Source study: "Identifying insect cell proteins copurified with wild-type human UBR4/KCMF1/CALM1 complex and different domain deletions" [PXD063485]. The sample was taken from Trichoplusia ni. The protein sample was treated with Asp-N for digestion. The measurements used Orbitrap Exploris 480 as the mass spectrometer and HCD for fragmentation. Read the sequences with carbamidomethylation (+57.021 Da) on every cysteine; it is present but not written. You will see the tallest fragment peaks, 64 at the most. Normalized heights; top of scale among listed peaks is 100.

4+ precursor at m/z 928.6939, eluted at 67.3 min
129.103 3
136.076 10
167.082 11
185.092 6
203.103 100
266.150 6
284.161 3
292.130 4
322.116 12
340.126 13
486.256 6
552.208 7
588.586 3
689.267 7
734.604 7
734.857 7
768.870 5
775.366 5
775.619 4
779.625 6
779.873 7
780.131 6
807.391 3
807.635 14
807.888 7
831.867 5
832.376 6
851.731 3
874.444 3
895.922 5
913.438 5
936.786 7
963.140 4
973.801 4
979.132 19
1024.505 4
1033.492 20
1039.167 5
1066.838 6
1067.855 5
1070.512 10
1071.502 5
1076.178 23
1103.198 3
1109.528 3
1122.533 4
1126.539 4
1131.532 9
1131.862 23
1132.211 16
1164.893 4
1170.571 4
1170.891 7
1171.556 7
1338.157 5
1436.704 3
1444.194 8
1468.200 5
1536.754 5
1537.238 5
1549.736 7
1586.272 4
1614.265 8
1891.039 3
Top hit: DSHPDHPFTKEYHAKTNEFNRLAAQYQPSVPS
Conf.: fairly confident, 90%
Molecular formula: C165H239N47O52
Monoisotopic mass: 3710.7502 Da
Mass error: -1.0 ppm
Share of listed intensity explained: 49%
Bonds covered: 9 of 31
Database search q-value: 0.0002
From protein: Coatomer subunit epsilon (LOC113503389, A0A7E5WLW0)
Location: 271-302
Measured neutral mass: 3710.746 Da
Stretches of unproven order: D1-H3, P4-D5, P7-A14, T16-Q25, P28-V30, P31-S32
Annotation: 203.10 = y_2, 486.26 = y_5, 340.13 = b_3, 552.21 = b_5, 689.27 = b_6, 831.87 = b_14 2+, 895.92 = b_15 2+, 1468.20 = b_25 2+, 979.13 = b_25 3+, 1549.74 = b_26 2+, 1033.49 = b_26 3+, 1076.18 = b_27 3+, 1170.57 = b_30 3+, 185.09 = y_2-H2O, 284.16 = y_3-H2O, 322.12 = b_3-H2O, 292.13 = internal QY, 136.08 = Imm-Y, 832.38 = b_14 2+ isotope